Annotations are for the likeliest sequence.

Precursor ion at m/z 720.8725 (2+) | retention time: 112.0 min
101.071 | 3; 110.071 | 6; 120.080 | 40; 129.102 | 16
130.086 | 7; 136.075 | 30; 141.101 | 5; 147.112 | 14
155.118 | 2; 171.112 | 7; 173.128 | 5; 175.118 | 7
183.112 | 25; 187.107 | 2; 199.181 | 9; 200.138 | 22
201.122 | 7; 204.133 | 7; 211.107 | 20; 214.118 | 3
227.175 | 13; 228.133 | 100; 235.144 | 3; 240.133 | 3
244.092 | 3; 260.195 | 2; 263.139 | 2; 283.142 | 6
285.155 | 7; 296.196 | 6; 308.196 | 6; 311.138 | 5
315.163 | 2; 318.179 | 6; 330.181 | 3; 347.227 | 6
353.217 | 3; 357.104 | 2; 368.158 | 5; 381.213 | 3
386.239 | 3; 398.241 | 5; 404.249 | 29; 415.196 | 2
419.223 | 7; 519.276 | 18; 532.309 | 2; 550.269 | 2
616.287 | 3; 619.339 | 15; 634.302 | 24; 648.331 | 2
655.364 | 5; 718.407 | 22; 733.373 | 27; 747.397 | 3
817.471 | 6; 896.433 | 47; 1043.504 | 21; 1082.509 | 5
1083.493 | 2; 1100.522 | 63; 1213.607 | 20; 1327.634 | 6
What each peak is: 147.11 -> y1 | 260.20 -> y2 | 347.23 -> y3 | 404.25 -> y4 | 519.28 -> y5 | 634.30 -> y6 | 733.37 -> y7 | 896.43 -> y8 | 1043.50 -> y9 | 1100.52 -> y10 | 1213.61 -> y11 | 228.13 -> b2 | 398.24 -> b4 | 129.10 -> y1-H2O | 130.09 -> y1-NH3 | 386.24 -> y4-H2O | 616.29 -> y6-H2O | 1082.51 -> y10-H2O | 1083.49 -> y10-NH3 | 211.11 -> b2-NH3 | 381.21 -> b4-NH3 | 200.14 -> a2 | 171.11 -> int IG | 173.13 -> int SL-CO | 183.11 -> int SL-H2O | 201.12 -> int SL | 235.14 -> int YV-CO | 263.14 -> int YV | 283.14 -> int FY-CO | 285.16 -> int NIG | 311.14 -> int FY | 318.18 -> int IGF | 368.16 -> int GFY | 120.08 -> immonium F | 136.08 -> immonium Y
Putative IDs:
1. LNIGFYVDDGSLK [very high, 99%]
Modifications: none | Theoretical neutral mass: 1439.7296 Da | Precursor mass error: +0.6 ppm | Matched intensity: 79% | Cleavages seen: 11 of 12 | Measured neutral mass: 1439.730 Da

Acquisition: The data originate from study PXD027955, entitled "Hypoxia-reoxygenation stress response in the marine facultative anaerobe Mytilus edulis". Species of origin: Mytilus edulis. Experimental condition: material: digestive gland mitochondria; extract: phosphoprotein enrichment; treatment: normoxic control. Cleavage enzyme: trypsin. Acquisition was done on Q Exactive.